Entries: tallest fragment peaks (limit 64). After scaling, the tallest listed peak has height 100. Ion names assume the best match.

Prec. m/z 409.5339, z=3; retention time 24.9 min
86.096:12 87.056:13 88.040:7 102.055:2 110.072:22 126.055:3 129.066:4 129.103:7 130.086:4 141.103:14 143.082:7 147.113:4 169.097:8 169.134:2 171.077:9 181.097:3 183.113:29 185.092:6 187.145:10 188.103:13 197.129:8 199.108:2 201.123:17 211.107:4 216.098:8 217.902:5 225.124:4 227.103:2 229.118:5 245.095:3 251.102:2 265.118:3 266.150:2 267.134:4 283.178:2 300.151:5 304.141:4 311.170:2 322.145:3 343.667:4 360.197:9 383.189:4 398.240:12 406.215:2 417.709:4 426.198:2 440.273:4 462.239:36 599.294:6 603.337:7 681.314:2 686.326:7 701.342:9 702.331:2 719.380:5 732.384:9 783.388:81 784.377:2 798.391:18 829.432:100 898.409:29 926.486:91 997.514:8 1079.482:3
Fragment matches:
86.10 Imm-L/I
87.06 a1
88.04 Imm-D
110.07 Imm-H
129.10 y1-H2O
130.09 y1-NH3
147.11 y1
188.10 a2
201.12 y2-NH3
216.10 b2
300.15 y5^2
311.17 b3-H2O
343.67 y6^2
383.19 y7-H2O^2
398.24 y4-CH4SO
426.20 b4-H2O
462.24 y4
599.29 y5
686.33 y6
719.38 y7-CH4SO
783.39 y7
898.41 y8
Potential peptides:
  NTIDPSHPM[+15.9949]AK 0.99
Theoretical neutral mass: 1225.5761 Da
Mass error: +3.1 ppm
Matched intensity: 42%
Backbone bonds with an ion: 7 of 10
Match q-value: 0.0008
Observed mass: 1225.580 Da
Stretches of unproven order: N1-T2, P8-A10
Probable second peptide in the scan: EVAPPEYHRK, 3+, precursor 409.22. Ions: b2 229.12, y3 440.27, y4 603.34, y6 829.43, y7 926.49

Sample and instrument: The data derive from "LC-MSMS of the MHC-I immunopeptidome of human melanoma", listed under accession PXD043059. The sample material stems from Homo sapiens. The sample: extract: MHC class I immunoprecipitated peptides. The samples were not digested with a protease. Spectra were acquired on orbitrap.